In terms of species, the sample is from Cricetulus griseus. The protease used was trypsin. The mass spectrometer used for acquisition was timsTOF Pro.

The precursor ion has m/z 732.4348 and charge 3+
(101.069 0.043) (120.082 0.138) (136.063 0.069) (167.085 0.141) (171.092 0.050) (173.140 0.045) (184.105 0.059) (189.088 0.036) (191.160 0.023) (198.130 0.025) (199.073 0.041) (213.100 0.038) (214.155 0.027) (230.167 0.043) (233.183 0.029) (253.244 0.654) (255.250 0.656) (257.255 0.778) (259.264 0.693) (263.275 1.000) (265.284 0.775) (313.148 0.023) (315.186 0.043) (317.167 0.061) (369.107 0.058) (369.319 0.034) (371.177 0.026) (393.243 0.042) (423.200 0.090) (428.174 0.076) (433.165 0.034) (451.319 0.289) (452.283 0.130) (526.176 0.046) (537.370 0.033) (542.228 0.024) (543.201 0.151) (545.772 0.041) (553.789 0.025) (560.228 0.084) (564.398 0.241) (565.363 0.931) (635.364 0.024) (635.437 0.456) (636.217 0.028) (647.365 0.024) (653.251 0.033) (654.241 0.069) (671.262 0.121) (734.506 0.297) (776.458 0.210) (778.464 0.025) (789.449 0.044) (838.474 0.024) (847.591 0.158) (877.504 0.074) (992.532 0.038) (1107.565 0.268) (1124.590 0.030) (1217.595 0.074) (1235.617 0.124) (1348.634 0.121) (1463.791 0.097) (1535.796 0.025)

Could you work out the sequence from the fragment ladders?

Charge 3+ and m/z 732.4348 put the neutral mass of the precursor at 2194.283 Da.

Start at 19.018 (water plus a proton) and follow the y series from the C-terminus:
y1 451.319: +432.301 = K(+304.21)
y2 564.398: +113.079 = L/I
y3 635.437: +71.039 = A
y4 734.506: +99.069 = V
y5 847.591: +113.085 = L/I
Remaining mass between the last y ion and MH+: 1347.70 = unidentified residues

From the N-terminus, the b series, with one proton (1.007) as its origin:
b1 452.283: +451.276 = F with the terminal +304.21
b2 565.363: +113.080 = L/I
b4 776.458: +211.095 = a gap that fits N + P (order open)
b5 877.504: +101.046 = T
b6 992.532: +115.028 = D
b7 1107.565: +115.033 = D
b8 1235.617: +128.052 = Q

The complement of y 847.591 lies 113.09 from b 1235.617: L/I

Combined: (+304.21)-FL<gap 211.095>TDDQLLVALK(+304.21). These steps give only the mass of each gap. L is written for L/I.

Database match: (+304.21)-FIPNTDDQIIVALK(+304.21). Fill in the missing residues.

211.095 = PN (calculated 211.096)
Peptide mass: 2194.286 Da (calculated).

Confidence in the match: almost certain, 99%
Assignments:
565.363 → b2
635.437 → y3
734.506 → y4
451.319 → y1
1107.565 → b7
564.398 → y2
776.458 → b4
847.591 → y5
543.201 → internal PNTDD
120.082 → imm F
452.283 → b1
1235.617 → b8
671.262 → internal PNTDDQ
428.174 → internal PNTD
877.504 → b5
1217.595 → b8-H2O
101.069 → imm Q
992.532 → b6
537.370 → a2
313.148 → internal PNT